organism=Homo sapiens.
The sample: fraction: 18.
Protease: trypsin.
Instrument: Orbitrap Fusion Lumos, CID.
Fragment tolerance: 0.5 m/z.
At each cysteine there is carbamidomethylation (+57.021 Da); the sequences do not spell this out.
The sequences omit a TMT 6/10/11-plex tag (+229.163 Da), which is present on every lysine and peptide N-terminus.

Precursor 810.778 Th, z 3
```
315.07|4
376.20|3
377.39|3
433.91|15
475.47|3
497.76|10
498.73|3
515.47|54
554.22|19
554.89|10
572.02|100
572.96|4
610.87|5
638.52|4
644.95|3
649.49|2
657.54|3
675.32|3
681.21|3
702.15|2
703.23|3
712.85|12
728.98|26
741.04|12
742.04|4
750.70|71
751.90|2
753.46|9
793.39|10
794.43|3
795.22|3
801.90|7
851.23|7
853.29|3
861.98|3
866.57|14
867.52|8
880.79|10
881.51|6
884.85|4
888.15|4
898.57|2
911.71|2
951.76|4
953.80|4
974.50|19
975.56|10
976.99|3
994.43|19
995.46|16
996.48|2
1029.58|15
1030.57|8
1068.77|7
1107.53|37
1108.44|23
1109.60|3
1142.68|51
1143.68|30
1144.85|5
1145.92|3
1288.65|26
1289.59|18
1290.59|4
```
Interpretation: IVPVDIYIPGCPPTAEALLY (0.90)
Chemical formula: C112[13C]4H181N22[15N]O31S
Theoretical neutral mass: 2429.3119 Da
Precursor neutral mass: 2429.312 Da
Specificity: one end was not made by the enzyme
Stretches of unproven order: I1-V4, P9-C11, P12-L18, L19-Y20
Matched peaks:
```
315.07|4 ?
376.20|3 ?
377.39|3 ?
433.91|15 b(6) 2+
475.47|3 ?
497.76|10 ?
498.73|3 ?
515.47|54 b(7) 2+
554.22|19 ?
554.89|10 ?
572.02|100 b(8) 2+
572.96|4 ?
610.87|5 ?
638.52|4 b(4)
644.95|3 ?
649.49|2 ?
657.54|3 ?
675.32|3 ?
681.21|3 ?
702.15|2 ?
703.23|3 ?
712.85|12 ?
728.98|26 b(11) 2+
741.04|12 ?
742.04|4 ?
750.70|71 ?
751.90|2 ?
753.46|9 b(5)
793.39|10 ?
794.43|3 ?
795.22|3 ?
801.90|7 ?
851.23|7 ?
853.29|3 ?
861.98|3 ?
866.57|14 b(6)
867.52|8 b(6) isotope
880.79|10 ?
881.51|6 ?
884.85|4 ?
888.15|4 ?
898.57|2 ?
911.71|2 ?
951.76|4 ?
953.80|4 ?
974.50|19 y(9)
975.56|10 y(9) isotope
976.99|3 ?
994.43|19 ?
995.46|16 ?
996.48|2 ?
1029.58|15 b(7)
1030.57|8 b(7) isotope
1068.77|7 b(18) 2+
1107.53|37 ?
1108.44|23 ?
1109.60|3 ?
1142.68|51 b(8)
1143.68|30 b(8) isotope
1144.85|5 ?
1145.92|3 ?
1288.65|26 y(12)
1289.59|18 y(12) isotope
1290.59|4 ?
```